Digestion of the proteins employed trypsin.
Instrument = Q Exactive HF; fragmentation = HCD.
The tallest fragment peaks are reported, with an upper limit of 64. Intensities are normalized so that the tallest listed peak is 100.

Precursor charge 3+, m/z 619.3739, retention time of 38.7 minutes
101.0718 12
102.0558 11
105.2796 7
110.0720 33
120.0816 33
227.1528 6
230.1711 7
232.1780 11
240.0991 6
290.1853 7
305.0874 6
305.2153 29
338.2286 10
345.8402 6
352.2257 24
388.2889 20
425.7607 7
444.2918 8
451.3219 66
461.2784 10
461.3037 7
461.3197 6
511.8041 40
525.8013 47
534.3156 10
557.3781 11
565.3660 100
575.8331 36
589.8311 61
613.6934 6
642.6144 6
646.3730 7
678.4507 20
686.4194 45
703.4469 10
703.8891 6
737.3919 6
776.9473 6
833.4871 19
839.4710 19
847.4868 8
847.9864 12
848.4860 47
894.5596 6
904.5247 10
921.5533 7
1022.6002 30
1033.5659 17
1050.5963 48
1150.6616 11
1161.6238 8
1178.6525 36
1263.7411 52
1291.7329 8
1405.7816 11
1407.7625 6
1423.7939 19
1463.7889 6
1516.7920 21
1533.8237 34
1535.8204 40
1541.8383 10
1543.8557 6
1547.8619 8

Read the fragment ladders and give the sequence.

Converting the precursor at m/z 619.3739 (3+) to neutral mass gives 1855.100 Da.

y series, read from the C-terminus, beginning at water plus a proton (19.018):
y1 451.3219: +432.3041 = K(+304.21)
y2 565.3660: +114.0441 = N
y3 678.4507: +113.0847 = L/I
From the last y ion to the whole peptide (MH+): 1177.66 = a gap of unknown composition

For the b series, read from the N-terminus and start from a proton (1.007):
b1 461.3197: +460.3124 = R with the terminal +304.21
b3 703.4469: +242.1272 = a gap (could be E + L/I, in either order)
b5 921.5533: +218.1064 = a gap (could be A + F, in either order)
b6 1050.5963: +129.0430 = E
b7 1178.6525: +128.0562 = Q
b8 1291.7329: +113.0804 = L/I
b9 1405.7816: +114.0487 = N
End of the b ladder to MH+ - H2O: 432.31 = K(+304.21)

Partial sequence: [+304.2071]-R<242.1272><218.1064>EQLNK[+304.2071]. L = Leu or Ile.

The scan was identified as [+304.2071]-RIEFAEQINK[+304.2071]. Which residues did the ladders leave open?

IE accounts for the 242.1272 gap (calc. 242.127).
FA accounts for the 218.1064 gap (calc. 218.106).
Total: 1855.081 Da calculated, 1855.100 Da from the precursor.

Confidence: confident
Interpreted peaks: 101.0718: Imm-Q, 102.0558: Imm-E, 120.0816: Imm-F, 305.2153: whole tag, 352.2257: b(3)++, 425.7607: b(4)++, 451.3219: y(1)+, 461.2784: b(5)++, 461.3197: b(1)+, 525.8013: b(6)++, 557.3781: b(2)-NH3+, 565.3660: y(2)+, 589.8311: b(7)++, 613.6934: prec-NH3+++, 646.3730: b(8)++, 678.4507: y(3)+, 686.4194: b(3)-NH3+, 703.4469: b(3)+, 833.4871: b(4)-NH3+, 904.5247: b(5)-NH3+, 921.5533: b(5)+, 1022.6002: a(6)+, 1033.5659: b(6)-NH3+, 1050.5963: b(6)+, 1150.6616: a(7)+, 1161.6238: b(7)-NH3+, 1178.6525: b(7)+, 1263.7411: a(8)+, 1291.7329: b(8)+, 1405.7816: b(9)+